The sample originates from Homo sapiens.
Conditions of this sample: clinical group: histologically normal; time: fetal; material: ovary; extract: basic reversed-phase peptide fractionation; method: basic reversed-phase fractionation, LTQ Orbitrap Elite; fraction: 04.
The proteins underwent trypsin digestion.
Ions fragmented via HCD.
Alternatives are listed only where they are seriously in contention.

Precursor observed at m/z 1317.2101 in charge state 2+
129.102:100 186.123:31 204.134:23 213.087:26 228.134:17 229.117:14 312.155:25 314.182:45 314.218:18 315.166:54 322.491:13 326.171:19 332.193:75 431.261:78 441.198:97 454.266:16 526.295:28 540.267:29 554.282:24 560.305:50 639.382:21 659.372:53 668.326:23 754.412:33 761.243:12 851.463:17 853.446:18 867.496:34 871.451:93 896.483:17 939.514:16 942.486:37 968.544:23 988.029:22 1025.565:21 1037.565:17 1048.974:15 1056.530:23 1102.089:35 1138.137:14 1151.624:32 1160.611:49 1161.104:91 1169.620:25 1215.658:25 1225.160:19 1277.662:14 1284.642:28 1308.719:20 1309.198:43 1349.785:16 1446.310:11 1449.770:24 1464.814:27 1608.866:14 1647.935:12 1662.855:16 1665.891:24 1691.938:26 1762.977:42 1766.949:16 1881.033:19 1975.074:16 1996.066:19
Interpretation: GKKPDIDITGPKVDINAPDVEVQGK
Confidence: near certain, 99%
Modifications: none
Molecular formula: C115H193N31O39
Calculated mass: 2632.4072 Da
Precursor error: -0.6 ppm
Matched intensity: 86%
Bond coverage: 18 of 24
Neutral mass: 2632.406 Da
Annotation:
ion	m/z
y1-H2O	129.102
int PDID	441.198
y8	871.451
y22++ isotope	1161.104
y4	431.261
y3	332.193
y3-NH3	315.166
y6	659.372
y5	560.305
y22++	1160.611
y3-H2O	314.182
b17	1762.977
y9	942.486
b21++	1102.089
b8	867.496
b7	754.412
b22++	1151.624
b2	186.123
int PDVEV	540.267
y12	1284.642
b5	526.295
b14	1464.814
b16	1691.938
int PD	213.087
int PDV	312.155
b23++	1215.658
y11	1169.620
int PDIDI	554.282
y16	1665.891
y2	204.134
b9	968.544
int PDVEVQ	668.326
y10	1056.530
b19++	988.029
b10	1025.565
b6	639.382
precursor-NH3++	1308.719
int PDI	326.171
y8-H2O	853.446
b3	314.218
b20++	1037.565
int IN	228.134
y17	1766.949
b19	1975.074
b13	1349.785
int KPDI	454.266
int DI	229.117
y15	1608.866